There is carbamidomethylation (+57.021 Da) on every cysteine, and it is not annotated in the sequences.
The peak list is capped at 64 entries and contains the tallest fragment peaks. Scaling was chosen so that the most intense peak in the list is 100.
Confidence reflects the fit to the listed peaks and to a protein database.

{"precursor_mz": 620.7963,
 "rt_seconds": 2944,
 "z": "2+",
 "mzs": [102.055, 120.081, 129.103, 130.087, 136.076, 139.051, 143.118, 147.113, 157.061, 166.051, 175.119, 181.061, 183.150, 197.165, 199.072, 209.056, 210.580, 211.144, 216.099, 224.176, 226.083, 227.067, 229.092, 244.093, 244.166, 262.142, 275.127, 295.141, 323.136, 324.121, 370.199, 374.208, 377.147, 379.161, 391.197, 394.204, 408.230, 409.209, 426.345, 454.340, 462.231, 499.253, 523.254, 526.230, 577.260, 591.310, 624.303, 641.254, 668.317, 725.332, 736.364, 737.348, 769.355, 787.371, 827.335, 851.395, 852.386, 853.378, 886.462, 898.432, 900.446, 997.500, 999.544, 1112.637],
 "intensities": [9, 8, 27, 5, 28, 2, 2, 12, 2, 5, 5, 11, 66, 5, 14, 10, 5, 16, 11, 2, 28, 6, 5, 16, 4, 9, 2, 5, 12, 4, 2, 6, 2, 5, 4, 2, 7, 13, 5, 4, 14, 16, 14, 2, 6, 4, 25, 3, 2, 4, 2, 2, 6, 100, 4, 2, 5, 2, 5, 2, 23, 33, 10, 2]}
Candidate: ENPIYTNFDK - 0.99
Precursor mass error: +0.7 ppm; Share of listed intensity explained: 75%; Backbone bonds with an ion: 8 of 9; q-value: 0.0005; From protein: Phosphomethylpyrimidine synthase (thiC, Q186R0); Location: 201-210; Species: Clostridioides difficile; Measured neutral mass: 1239.578 Da
Ion assignments:
  787.371 y6
  183.150 PI-CO internal
  997.500 y8
  226.083 b2-H2O
  136.076 immonium Y
  129.103 y1-H2O
  624.303 y5
  900.446 y7
  499.253 y8++
  211.144 PI internal
  244.093 b2
  523.254 y4
  409.209 y3
  147.113 y1
  323.136 b3-H2O
  216.099 a2
  262.142 y2
  102.055 a1
  120.081 immonium F
  769.355 y6-H2O
  374.208 PIY internal
  227.067 b2-NH3
  130.087 y1-NH3
  379.161 YTN internal
  324.121 b3-NH3
  391.197 y3-H2O
  526.230 YTNF internal
  736.364 PIYTNF internal
  377.147 NFD internal

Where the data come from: Species of origin: Clostridioides difficile 630. Sample conditions: strain: 630; material: spores; extract: total spore proteins, urea 8 M. The digesting enzyme was trypsin. Recorded with HCD fragmentation (instrument: Q Exactive HF).